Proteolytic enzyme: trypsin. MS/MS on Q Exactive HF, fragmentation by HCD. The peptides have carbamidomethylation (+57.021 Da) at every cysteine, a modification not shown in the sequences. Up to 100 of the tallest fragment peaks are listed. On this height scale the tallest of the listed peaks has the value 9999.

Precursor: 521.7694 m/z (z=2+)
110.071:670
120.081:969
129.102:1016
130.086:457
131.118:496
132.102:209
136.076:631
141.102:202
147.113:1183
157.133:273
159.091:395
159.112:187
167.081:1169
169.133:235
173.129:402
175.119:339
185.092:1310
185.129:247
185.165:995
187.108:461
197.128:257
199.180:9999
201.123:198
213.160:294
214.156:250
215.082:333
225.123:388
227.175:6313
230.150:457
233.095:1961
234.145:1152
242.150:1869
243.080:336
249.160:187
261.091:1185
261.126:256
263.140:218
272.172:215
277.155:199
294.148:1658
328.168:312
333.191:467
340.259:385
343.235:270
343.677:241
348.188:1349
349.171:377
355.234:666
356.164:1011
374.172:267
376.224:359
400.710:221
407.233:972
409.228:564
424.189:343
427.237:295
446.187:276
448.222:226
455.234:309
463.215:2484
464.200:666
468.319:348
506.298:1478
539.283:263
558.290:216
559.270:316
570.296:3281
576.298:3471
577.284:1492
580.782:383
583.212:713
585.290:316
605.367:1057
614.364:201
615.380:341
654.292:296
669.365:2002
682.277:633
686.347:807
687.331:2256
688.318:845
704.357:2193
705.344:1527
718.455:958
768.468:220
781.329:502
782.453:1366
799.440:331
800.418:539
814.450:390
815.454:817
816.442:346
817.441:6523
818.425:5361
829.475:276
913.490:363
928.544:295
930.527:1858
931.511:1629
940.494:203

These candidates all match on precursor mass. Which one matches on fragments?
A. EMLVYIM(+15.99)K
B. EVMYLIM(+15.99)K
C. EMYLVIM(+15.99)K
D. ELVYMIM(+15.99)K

The answer is A, EMLVYIM(+15.99)K. The b and y ions that match come to 9 for A, 4 for B, 7 for C and 6 for D.

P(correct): 99%
Peaks accounted for:
- 129.102: y1-H2O
- 130.086: y1-NH3
- 136.076: immonium Y
- 147.113: y1
- 230.150: y2-CH4SO
- 233.095: a2
- 243.080: b2-H2O
- 261.091: b2
- 294.148: y2
- 343.235: y3-CH4SO
- 356.164: b3-H2O
- 374.172: b3
- 407.233: y3
- 455.234: b4-H2O
- 506.298: y4-CH4SO
- 570.296: y4
- 605.367: y5-CH4SO
- 669.365: y5
- 718.455: y6-CH4SO
- 782.453: y6
- 913.490: y7